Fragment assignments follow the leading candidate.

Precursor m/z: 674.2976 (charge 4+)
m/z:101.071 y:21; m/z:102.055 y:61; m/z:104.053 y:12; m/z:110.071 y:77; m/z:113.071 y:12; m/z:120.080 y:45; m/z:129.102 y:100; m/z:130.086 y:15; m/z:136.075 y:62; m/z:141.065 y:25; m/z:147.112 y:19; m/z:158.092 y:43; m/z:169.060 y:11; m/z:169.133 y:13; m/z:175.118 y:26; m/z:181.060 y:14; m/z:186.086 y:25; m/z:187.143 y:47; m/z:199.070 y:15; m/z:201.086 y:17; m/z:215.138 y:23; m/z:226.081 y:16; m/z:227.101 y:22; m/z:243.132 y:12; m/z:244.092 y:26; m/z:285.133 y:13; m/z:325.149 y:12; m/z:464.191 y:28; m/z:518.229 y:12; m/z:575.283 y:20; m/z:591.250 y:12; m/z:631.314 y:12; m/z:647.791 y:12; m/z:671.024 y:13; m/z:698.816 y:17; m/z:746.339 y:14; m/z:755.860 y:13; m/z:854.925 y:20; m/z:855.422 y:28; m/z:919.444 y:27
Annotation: y1 +K (147.112) | y10²⁺ (591.250) | y11²⁺ +I (647.791) | b3 +YYH (464.191) | y1-H2O (129.102) | y1-NH3 (130.086) | y13-NH3²⁺ (746.339) | immonium Q (101.071) | immonium E (102.055) | immonium M (104.053) | immonium H (110.071) | immonium F (120.080) | immonium Y (136.075)
Ranking:
1) YYHFC[+57.0215]SQAELTIDGVDDKEEM[+15.9949]K (60%)
Neutral mass: 2693.161 Da

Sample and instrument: The sample is from Brugia malayi. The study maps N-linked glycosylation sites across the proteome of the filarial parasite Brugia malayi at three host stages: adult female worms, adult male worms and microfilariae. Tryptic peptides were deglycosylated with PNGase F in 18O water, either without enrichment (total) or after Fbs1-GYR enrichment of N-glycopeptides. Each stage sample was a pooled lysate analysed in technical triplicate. Conditions of this sample: material: whole worms; time: adult male; treatment: PNGase F deglycosylation in 18O water; extract: total tryptic peptides (no enrichment). Digest: trypsin. Instrument = Q Exactive.